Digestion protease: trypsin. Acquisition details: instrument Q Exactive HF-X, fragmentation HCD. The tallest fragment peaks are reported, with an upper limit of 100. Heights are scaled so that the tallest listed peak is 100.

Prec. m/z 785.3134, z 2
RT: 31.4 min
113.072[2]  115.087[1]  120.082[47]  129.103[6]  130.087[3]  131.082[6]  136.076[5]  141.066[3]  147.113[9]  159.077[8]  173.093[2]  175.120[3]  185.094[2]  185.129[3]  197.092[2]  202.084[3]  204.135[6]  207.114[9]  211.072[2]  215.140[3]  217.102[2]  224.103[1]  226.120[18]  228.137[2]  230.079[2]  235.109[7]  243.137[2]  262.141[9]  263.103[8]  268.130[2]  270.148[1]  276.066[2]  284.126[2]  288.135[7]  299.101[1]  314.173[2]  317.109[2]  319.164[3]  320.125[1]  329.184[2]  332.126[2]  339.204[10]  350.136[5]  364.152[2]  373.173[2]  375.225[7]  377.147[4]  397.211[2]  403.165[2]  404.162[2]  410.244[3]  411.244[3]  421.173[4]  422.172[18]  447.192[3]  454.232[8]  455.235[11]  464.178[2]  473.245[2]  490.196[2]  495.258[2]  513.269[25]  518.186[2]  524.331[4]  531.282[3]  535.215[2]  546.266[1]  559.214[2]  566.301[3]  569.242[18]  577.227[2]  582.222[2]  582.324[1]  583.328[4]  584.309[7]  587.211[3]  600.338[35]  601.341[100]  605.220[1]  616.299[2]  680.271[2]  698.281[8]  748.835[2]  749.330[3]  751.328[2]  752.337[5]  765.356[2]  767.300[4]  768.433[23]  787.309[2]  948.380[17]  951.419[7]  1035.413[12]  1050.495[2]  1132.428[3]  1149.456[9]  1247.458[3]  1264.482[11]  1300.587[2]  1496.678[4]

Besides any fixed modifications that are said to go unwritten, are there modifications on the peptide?
Yes, it bears carbamidomethylation on C11.

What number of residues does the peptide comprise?
Peptide length = 13 residues.

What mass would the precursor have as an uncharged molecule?
1568.612 Da, calculated as (m/z − 1.00728) × 2.

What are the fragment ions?
y(1) 147.11, y(2) 262.14, y(3) 422.17, y(4) 569.24, y(5) 698.28, y(7) 948.38, y(8) 1035.41, y(9) 1149.46, y(10) 1264.48, b(2) 159.08, b(4) 421.17, b(5) 535.22, y(1)-H2O 129.10, y(1)-NH3 130.09, y(3)-H2O 404.16, y(5)-H2O 680.27, y(9)-NH3 1132.43, y(10)-NH3 1247.46, b(2)-H2O 141.07, b(3)-H2O 288.14, b(4)-H2O 403.17, b(5)-NH3 518.19, b(6)-NH3 605.22, b(7)-H2O 767.30, a(2) 131.08, int DNS-H2O 299.10, int DNS 317.11, int SFD-H2O 332.13, int SFD 350.14, int SEF 364.15, int FDN 377.15, int SFDN 464.18, F immonium 120.08, Y immonium 136.08

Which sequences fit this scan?
ASFDNSYSEFC[+57.0215]DK (very strong, 99%)

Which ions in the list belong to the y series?
y1, y2, y3, y4, y5, y7, y8, y9 and y10.